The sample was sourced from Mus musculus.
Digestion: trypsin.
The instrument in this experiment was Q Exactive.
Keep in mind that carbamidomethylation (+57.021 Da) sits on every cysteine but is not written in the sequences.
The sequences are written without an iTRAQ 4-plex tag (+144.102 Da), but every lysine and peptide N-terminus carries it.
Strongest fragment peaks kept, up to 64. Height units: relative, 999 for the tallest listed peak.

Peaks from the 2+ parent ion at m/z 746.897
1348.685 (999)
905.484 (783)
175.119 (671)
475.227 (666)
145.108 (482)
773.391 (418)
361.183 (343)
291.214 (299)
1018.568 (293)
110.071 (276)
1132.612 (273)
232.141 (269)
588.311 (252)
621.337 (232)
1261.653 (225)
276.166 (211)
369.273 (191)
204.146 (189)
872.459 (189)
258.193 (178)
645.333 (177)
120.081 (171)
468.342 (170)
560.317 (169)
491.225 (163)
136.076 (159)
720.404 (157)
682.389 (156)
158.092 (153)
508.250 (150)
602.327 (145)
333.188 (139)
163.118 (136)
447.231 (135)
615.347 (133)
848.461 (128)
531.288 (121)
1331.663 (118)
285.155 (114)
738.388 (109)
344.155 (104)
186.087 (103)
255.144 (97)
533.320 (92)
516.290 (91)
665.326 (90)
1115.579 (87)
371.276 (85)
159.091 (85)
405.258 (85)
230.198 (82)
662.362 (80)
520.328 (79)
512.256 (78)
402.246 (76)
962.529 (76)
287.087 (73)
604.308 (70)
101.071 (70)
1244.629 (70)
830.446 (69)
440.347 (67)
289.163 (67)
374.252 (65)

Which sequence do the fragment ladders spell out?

From precursor m/z 746.897 and charge 2+, the neutral mass comes to 1491.779 Da.

The y series goes from the C-terminus, and its starting value is water plus a proton (19.018):
y1 175.119: +156.101 = R
y 508.250: +333.131 = a gap that fits F + W, or M(+15.99) + W (order open)
y 621.337: +113.087 = L/I
y 720.404: +99.067 = V
y 848.461: +128.057 = Q
y 905.484: +57.023 = G
y 1018.568: +113.084 = L/I
y 1261.653: +243.085 = a gap that fits D + Q, or E + N, or G + W (order open)
Remaining mass between the last y ion and MH+: 231.13 = S with the terminal +144.10

b series, read from the N-terminus, beginning at a proton (1.007):
b1 232.141: +231.134 = S with the terminal +144.10
b2 361.183: +129.042 = E
b3 475.227: +114.044 = N
b4 588.311: +113.084 = L/I
b5 645.333: +57.022 = G
b6 773.391: +128.058 = Q
b7 872.459: +99.068 = V
b9 1132.612: +260.153 = a gap that fits F + L/I (order open)
From the last b ion to the whole peptide (MH+, less water): 342.16 = a gap that fits R + W (order open)

Between the cleavages of b 1132.612 and y 508.250, by the precursor mass: 147.07 = F
Between the cleavages of b 1132.612 and y 175.119, by the precursor mass: 186.06 = a gap that fits W, or A + D, or E + G (order open)

That gives SENLGQVLF<186.06>R; these steps do not settle the rest. L stands for leucine or isoleucine, which have the same mass.

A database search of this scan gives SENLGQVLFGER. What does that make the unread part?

Gap 186.06 -> GE (186.064)
Total: 1491.780 Da calculated, 1491.779 Da from the precursor.

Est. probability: 0.99
Peaks accounted for:
905.484 y8
175.119 y1
475.227 b3
145.108 whole tag
773.391 b6
361.183 b2
1018.568 y9
1132.612 b9
232.141 b1
588.311 b4
621.337 y5
1261.653 y11
204.146 a1
872.459 b7
645.333 b5
120.081 Imm-F
560.317 a4
491.225 y4-NH3
720.404 y6
158.092 y1-NH3
508.250 y4
333.188 a2
447.231 a3
848.461 y7
285.155 int NLG
738.388 precursor-NH3++
344.155 y3-NH3
186.087 int GQ
1115.579 b9-NH3
604.308 y5-NH3
101.071 Imm-Q
1244.629 y11-NH3
830.446 y7-H2O